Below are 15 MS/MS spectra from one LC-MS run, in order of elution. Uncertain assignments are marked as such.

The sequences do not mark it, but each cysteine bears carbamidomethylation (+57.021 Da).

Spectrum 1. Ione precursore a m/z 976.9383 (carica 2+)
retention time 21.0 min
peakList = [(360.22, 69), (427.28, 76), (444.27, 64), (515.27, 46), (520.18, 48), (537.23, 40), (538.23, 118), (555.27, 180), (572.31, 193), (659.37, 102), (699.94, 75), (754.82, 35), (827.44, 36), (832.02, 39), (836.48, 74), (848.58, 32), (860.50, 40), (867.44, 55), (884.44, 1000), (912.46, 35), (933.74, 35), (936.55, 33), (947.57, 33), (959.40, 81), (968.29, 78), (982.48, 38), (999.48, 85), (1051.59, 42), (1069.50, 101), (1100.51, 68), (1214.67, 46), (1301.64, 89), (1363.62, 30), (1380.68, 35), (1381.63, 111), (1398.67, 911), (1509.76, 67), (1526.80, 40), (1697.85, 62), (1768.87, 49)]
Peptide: SPAGNQPSNTDPQSPDANR (99%)
Formula: C77H121N27O33; Error: +0.0 ppm; Measured neutral mass: 1951.862 Da
Fragment matches: 360.22 is y3 | 427.28 is b5 | 537.23 is b6-H2O | 538.23 is b6-NH3 | 555.27 is b6 | 572.31 is y5 | 659.37 is y6 | 699.94 is y13++ | 836.48 is b9-NH3 | 867.44 is y8-NH3 | 884.44 is y8 | 933.74 is y18++ | 936.55 is b10-H2O | 982.48 is y9-NH3 | 999.48 is y9 | 1051.59 is b11-H2O | 1069.50 is b11 | 1100.51 is y10 | 1214.67 is y11 | 1301.64 is y12 | 1363.62 is b14-H2O | 1380.68 is y13-H2O | 1381.63 is b14 | 1398.67 is y13 | 1509.76 is y14-NH3 | 1526.80 is y14 | 1697.85 is y16 | 1768.87 is y17

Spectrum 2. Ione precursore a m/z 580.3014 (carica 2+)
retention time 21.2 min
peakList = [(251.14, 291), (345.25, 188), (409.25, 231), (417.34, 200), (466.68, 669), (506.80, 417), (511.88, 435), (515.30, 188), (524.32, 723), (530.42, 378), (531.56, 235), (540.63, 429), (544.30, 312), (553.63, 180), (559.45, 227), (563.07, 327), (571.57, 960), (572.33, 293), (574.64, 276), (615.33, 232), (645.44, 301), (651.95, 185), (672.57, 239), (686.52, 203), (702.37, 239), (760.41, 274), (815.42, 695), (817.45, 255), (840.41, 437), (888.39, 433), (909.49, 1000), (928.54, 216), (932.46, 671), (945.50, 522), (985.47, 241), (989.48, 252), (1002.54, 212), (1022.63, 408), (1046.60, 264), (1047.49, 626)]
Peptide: DQETVEIGLR (60%) / NLDTALDLER (15%)
Different peptides fit this precursor.
Measured neutral mass: 1158.588 Da
Fragment matches for the leading candidate: 345.25 is y3 | 571.57 is precursor-H2O++ | 686.52 is y6 | 702.37 is b6 | 815.42 is b7 | 985.47 is b9

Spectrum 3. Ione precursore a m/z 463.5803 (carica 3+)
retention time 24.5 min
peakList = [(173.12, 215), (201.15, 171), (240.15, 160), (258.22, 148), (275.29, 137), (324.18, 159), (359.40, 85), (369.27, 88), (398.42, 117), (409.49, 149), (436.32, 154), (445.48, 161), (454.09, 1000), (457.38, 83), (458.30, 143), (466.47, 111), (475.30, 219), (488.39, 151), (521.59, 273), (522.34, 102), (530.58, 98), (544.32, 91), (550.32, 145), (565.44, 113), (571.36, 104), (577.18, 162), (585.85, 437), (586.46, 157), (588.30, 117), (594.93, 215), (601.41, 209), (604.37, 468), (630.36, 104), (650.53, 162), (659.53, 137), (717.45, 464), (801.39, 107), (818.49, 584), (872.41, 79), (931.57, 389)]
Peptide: AEEQLTIEAEKK (99%)
Formula: C59H101N15O23; Error: -0.3 ppm; Measured neutral mass: 1387.719 Da
Fragment matches: 173.12 is a2 | 201.15 is b2 | 240.15 is y6+++ | 258.22 is y2-NH3 | 275.29 is y2 | 359.40 is y6++ | 466.47 is y8++ | 475.30 is y4 | 530.58 is y9++ | 571.36 is b5 | 585.85 is y10-H2O++ | 594.93 is y10++ | 604.37 is y5 | 650.53 is y11-H2O++ | 659.53 is y11++ | 717.45 is y6 | 818.49 is y7 | 931.57 is y8

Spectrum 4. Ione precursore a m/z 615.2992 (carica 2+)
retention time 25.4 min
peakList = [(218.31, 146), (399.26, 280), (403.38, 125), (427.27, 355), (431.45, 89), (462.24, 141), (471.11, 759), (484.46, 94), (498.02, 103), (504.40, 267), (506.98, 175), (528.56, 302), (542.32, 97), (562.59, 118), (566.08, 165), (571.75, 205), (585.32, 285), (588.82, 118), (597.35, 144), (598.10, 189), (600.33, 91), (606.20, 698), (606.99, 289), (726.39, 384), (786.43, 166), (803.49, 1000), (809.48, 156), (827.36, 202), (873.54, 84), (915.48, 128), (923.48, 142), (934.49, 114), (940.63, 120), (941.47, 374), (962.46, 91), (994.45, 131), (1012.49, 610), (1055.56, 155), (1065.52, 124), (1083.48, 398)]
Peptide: SSDHWLTNAAK (95%)
Formula: C53H80N16O18; Error: +0.2 ppm; Measured neutral mass: 1228.584 Da
Fragment matches: 218.31 is y2 | 399.26 is a4 | 403.38 is y4 | 427.27 is b4 | 471.11 is y8++ or b8++ | 504.40 is y5 | 506.98 is b9++ | 528.56 is y9++ | 542.32 is b10++ | 571.75 is y10++ | 585.32 is a5 | 606.20 is precursor-H2O++ | 726.39 is b6 | 786.43 is y7-NH3 | 803.49 is y7 | 809.48 is b7-H2O | 827.36 is b7 | 923.48 is b8-H2O or y8-NH3 | 940.63 is y8 | 941.47 is b8 | 994.45 is b9-H2O | 1012.49 is b9 | 1055.56 is y9 | 1065.52 is b10-H2O | 1083.48 is b10

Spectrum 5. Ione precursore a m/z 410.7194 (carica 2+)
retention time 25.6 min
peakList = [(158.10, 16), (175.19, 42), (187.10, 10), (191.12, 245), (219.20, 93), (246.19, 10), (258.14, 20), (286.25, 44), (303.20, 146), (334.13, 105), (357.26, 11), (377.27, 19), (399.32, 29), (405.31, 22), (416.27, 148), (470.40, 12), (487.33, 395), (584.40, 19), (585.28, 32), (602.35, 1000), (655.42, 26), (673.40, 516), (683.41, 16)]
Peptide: FADAIGAR (99%)
Formula: C36H57N11O11; Error: +0.4 ppm; Measured neutral mass: 819.424 Da
Fragment matches: 175.19 is y1 | 191.12 is a2 | 219.20 is b2 | 246.19 is y2 | 286.25 is y3-NH3 | 303.20 is y3 | 334.13 is b3 | 399.32 is y4-NH3 | 405.31 is b4 | 416.27 is y4 | 487.33 is y5 | 585.28 is y6-NH3 | 602.35 is y6 | 655.42 is y7-H2O | 673.40 is y7

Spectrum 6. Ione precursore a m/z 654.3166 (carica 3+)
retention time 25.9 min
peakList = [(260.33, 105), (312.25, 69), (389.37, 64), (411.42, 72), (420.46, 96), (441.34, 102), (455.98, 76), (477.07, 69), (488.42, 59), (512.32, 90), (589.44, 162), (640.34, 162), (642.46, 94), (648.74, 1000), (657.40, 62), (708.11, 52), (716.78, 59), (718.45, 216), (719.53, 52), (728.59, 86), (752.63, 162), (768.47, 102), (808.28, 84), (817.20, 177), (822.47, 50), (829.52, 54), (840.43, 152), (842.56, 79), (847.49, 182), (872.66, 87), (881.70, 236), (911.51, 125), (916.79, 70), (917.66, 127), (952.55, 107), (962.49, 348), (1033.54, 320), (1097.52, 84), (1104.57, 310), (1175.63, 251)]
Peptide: QAEEAEKAAADEETVELK (99%)
Formula: C81H133N21O35; Error: +0.3 ppm; Measured neutral mass: 1959.928 Da
Fragment matches: 260.33 is y2 | 312.25 is b3-NH3 | 389.37 is y3 | 455.98 is b9-H2O++ | 488.42 is y4 | 512.32 is b5-NH3 | 589.44 is y5 | 640.34 is b6-H2O | 648.74 is precursor-H2O+++ | 708.11 is y13-H2O++ | 716.78 is y13++ | 718.45 is y6 | 719.53 is y6 iso1 | 728.59 is b14-H2O++ | 752.63 is y14++ | 768.47 is b7-H2O | 817.20 is y15++ | 840.43 is b8-NH3 | 842.56 is b16-H2O++ | 847.49 is y7 | 872.66 is y16-H2O++ | 881.70 is y16++ | 916.79 is y17++ | 962.49 is y8 | 1033.54 is y9 | 1097.52 is b11-NH3 | 1104.57 is y10 | 1175.63 is y11

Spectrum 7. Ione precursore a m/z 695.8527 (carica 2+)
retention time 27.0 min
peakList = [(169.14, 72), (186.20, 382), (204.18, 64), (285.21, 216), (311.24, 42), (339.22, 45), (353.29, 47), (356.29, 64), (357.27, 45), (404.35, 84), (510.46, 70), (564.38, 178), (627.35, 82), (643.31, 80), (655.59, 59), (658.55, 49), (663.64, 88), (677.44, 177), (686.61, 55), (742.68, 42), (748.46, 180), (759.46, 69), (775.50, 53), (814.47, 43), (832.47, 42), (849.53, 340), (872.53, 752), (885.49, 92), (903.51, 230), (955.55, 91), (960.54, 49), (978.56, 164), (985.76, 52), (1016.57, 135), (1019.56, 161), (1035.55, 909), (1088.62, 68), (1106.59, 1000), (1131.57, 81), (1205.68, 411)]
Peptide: GQVAGETALCTVGK (99%)
Formula: C57H99N17O21S; Error: -1.0 ppm; Measured neutral mass: 1389.691 Da
Fragment matches: 169.14 is b2-NH3 | 186.20 is b2 | 204.18 is y2 | 285.21 is b3 | 339.22 is b4-NH3 | 356.29 is b4 | 404.35 is y4 | 564.38 is y5 | 643.31 is b7 | 658.55 is y13-H2O++ | 677.44 is y6 | 748.46 is y7 | 832.47 is y8-NH3 | 849.53 is y8 | 960.54 is y9-H2O | 978.56 is y9 | 1035.55 is y10 | 1106.59 is y11 | 1205.68 is y12

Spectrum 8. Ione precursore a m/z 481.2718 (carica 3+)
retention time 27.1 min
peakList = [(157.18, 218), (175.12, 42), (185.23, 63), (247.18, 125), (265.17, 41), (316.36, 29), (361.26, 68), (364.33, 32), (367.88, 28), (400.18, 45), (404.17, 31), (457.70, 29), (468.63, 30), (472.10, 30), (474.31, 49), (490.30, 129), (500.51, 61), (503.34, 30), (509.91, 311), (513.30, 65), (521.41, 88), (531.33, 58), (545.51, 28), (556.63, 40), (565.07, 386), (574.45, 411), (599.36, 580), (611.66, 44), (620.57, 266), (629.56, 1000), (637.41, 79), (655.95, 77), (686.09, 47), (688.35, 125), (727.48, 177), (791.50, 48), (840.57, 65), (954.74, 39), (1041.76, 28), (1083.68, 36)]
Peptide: AIESSNLKPVIDR (99%)
Formula: C62H108N18O21; Error: -0.0 ppm; Measured neutral mass: 1440.794 Da
Fragment matches: 157.18 is a2 or y1-H2O | 175.12 is y1 | 185.23 is b2 | 364.33 is y6++ | 521.41 is y9++ | 565.07 is y10++ | 599.36 is y5 | 620.57 is y11-H2O++ | 629.56 is y11++ | 686.09 is y12++ | 727.48 is y6 | 840.57 is y7 | 954.74 is y8 | 1041.76 is y9

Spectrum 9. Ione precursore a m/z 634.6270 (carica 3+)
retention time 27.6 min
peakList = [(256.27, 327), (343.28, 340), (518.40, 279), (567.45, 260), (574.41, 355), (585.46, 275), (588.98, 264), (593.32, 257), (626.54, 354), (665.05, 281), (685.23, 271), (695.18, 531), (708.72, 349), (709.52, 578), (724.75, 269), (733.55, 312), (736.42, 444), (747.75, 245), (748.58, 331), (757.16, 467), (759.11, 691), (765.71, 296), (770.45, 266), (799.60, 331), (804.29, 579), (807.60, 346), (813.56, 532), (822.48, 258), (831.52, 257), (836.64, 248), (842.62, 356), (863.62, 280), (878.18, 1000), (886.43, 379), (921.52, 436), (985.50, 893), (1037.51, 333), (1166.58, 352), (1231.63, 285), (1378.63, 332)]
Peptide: FAAPHPDPQETHPSLEE (90%)
Formula: C84H120N22O29; Error: +0.0 ppm; Measured neutral mass: 1900.859 Da
Fragment matches: 574.41 is y5 | 593.32 is a6 | 665.05 is b12++ | 736.42 is b7 | 747.75 is b14-H2O++ | 757.16 is b14++ | 813.56 is b15++ | 842.62 is y15++ | 878.18 is y16++ or b16++ | 1166.58 is y10 | 1378.63 is y12

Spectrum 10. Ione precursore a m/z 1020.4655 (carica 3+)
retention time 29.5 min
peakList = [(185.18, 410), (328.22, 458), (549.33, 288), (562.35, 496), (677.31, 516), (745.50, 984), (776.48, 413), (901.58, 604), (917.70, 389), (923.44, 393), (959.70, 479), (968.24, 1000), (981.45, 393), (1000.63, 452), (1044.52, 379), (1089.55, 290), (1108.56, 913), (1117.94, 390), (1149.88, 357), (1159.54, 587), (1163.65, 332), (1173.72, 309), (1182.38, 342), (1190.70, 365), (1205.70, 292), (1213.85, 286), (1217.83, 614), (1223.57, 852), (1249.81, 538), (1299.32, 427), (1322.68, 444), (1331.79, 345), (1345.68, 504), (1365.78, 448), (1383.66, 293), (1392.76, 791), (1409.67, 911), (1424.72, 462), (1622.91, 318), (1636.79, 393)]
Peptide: IVDAYAEAM[Oxidation]EEGKGAVSVDGQM[Oxidation]VDEATNK (90%)
Formula: C126H203N33O51S2; Error: -0.0 ppm; Measured neutral mass: 3058.375 Da
Fragment matches: 185.18 is a2 | 328.22 is b3 | 562.35 is y5 or b5 | 677.31 is y6 | 776.48 is y7 | 923.44 is y8 | 1108.56 is y10 | 1149.88 is y22++ | 1213.85 is y23++ | 1223.57 is y11 | 1249.81 is y24++ or b24++ | 1322.68 is y12 | 1409.67 is y13 | 1636.79 is y16

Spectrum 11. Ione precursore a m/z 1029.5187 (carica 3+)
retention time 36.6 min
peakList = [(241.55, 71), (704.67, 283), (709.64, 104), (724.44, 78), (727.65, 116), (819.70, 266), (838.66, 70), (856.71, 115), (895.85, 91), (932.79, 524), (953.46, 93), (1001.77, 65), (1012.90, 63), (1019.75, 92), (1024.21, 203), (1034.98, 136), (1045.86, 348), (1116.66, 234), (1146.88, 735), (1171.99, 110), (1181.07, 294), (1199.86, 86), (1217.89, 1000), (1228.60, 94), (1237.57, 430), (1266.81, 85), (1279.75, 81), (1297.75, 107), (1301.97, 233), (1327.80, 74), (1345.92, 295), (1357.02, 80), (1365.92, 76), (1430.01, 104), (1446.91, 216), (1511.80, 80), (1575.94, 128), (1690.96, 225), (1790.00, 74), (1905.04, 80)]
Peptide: EVEQKLEYYDVDETKATILDTLSVER (99%)
Formula: C135H216N32O50; Error: -0.0 ppm; Measured neutral mass: 3085.534 Da
Fragment matches: 704.67 is y6 | 709.64 is b6-H2O | 727.65 is b6 | 819.70 is y7 | 838.66 is b7-H2O | 856.71 is b7 | 895.85 is y16++ or b23+++ | 932.79 is y8 | 953.46 is y17++ | 1001.77 is b8-H2O | 1012.90 is b17-H2O++ | 1019.75 is b8 | 1034.98 is y18++ | 1045.86 is y9 | 1146.88 is y10 | 1171.99 is y20-H2O++ | 1181.07 is y20++ | 1199.86 is y11-H2O | 1217.89 is y11 | 1228.60 is y21-H2O++ | 1237.57 is y21++ | 1279.75 is b10-H2O | 1297.75 is b10 | 1327.80 is y12-H2O | 1345.92 is y12 | 1430.01 is y24++ | 1446.91 is y13 | 1511.80 is b12 | 1575.94 is y14 | 1690.96 is y15 | 1790.00 is y16 | 1905.04 is y17

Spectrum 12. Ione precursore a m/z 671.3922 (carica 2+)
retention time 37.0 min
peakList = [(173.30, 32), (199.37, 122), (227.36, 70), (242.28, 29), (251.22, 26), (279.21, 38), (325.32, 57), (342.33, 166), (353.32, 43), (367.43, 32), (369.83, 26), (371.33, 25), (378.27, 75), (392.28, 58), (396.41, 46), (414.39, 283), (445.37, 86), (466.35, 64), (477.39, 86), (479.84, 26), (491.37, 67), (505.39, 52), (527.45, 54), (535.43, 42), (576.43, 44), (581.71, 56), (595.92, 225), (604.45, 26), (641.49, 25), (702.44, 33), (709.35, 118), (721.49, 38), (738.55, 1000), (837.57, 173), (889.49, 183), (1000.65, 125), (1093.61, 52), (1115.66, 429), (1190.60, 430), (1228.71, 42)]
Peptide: LLDYVPNLPIGK (99%)
Formula: C64H104N14O17; Error: -0.4 ppm; Measured neutral mass: 1340.770 Da
Fragment matches: 199.37 is a2 | 227.36 is b2 | 342.33 is b3 | 369.83 is y7++ | 396.41 is y4-H2O | 414.39 is y4 | 477.39 is a4 | 505.39 is b4 | 527.45 is y5 | 576.43 is a5 | 604.45 is b5 | 641.49 is y6 | 721.49 is y7-NH3 | 738.55 is y7 | 837.57 is y8 | 1000.65 is y9 | 1115.66 is y10 | 1228.71 is y11

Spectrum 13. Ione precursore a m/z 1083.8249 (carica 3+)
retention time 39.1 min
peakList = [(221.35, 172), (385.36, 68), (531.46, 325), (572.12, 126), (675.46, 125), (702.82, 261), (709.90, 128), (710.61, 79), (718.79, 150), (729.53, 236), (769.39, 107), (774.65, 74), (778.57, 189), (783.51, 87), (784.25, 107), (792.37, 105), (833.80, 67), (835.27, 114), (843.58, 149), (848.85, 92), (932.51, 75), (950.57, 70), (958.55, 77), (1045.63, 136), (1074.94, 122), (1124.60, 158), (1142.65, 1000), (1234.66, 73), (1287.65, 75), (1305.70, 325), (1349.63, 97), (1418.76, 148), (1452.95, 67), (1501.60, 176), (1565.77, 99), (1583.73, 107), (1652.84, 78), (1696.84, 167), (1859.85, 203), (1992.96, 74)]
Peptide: TFPGTEGMYTLHFDSFLYPSDNPTPEASK (90%)
Formula: C148H209N33O48S; Error: -3.7 ppm; Measured neutral mass: 3248.453 Da
Fragment matches: 221.35 is a2 | 385.36 is b4-H2O | 531.46 is y5 | 572.12 is y11++ | 709.90 is y13++ | 729.53 is y7 | 774.65 is y14-H2O++ | 783.51 is y14++ | 833.80 is b15-H2O++ | 843.58 is y8 | 958.55 is y9 | 1045.63 is y10 | 1124.60 is y11-H2O or y20-H2O++ | 1142.65 is y11 | 1287.65 is y12-H2O | 1305.70 is y12 | 1418.76 is y13 | 1452.95 is y26++ | 1501.60 is y27++ | 1565.77 is y14 | 1652.84 is y15

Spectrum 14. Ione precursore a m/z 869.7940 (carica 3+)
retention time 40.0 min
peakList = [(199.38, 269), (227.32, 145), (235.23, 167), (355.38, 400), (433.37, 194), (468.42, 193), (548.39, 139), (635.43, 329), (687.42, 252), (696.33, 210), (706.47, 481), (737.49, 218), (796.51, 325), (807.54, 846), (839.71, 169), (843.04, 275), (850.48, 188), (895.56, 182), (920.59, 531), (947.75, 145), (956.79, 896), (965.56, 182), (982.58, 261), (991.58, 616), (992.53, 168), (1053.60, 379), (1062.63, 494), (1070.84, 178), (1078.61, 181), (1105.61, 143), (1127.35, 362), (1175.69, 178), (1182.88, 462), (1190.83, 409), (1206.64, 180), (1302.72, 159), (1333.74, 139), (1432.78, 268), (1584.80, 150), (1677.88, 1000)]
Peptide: LIQLLDPHPEFEIAALTASDASAGK (99%)
Formula: C117H187N29O38; Error: +0.4 ppm; Measured neutral mass: 2606.360 Da
Fragment matches: 199.38 is a2 | 227.32 is b2 | 355.38 is b3 | 433.37 is y5 | 468.42 is b4 | 548.39 is y6 | 635.43 is y7 | 706.47 is y8 | 807.54 is y9 | 839.71 is y17++ | 920.59 is y10 | 947.75 is y19-H2O++ | 956.79 is y19++ | 991.58 is y11 | 992.53 is y11 iso1 | 1062.63 is y12 | 1070.84 is y21++ | 1127.35 is y22++ | 1175.69 is y13 | 1432.78 is b12 | 1677.88 is y17

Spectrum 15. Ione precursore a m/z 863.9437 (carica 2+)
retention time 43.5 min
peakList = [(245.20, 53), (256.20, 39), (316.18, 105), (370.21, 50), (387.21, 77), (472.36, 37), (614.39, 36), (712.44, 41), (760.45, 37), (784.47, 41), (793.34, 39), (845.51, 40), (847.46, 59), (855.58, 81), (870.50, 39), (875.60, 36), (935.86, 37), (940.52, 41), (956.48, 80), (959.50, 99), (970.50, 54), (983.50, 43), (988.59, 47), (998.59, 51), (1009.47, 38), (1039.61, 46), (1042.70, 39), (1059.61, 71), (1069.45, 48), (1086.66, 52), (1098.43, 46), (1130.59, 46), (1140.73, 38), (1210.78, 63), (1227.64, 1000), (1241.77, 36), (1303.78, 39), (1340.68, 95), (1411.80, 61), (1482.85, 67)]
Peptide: MLAALPAVICYWYR (99%)
Formula: C82H123N19O18S2; Error: -0.4 ppm; Measured neutral mass: 1725.873 Da
Fragment matches: 245.20 is b2 | 316.18 is b3 | 370.21 is b4-NH3 | 387.21 is b4 | 472.36 is a5 | 614.39 is y9++ | 847.46 is y5 | 1059.61 is y7 | 1130.59 is y8 | 1227.64 is y9 | 1340.68 is y10 | 1411.80 is y11 | 1482.85 is y12

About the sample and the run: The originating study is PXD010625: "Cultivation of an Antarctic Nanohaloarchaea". Experimental condition: run type: fraction series; organism: Candidatus Nanohaloarchaeum antarcticus with Halorubrum lacusprofundi (enrichment co-culture); material: cells (whole cell protein extract); extract: SDS-PAGE gel slice, in-gel trypsin digest; fraction: gel slice below 52 kDa. The proteins had been digested by trypsin. Instrument used: Orbitrap Fusion Lumos. Fragments were measured at unit resolution, so match them within 0.5 m/z.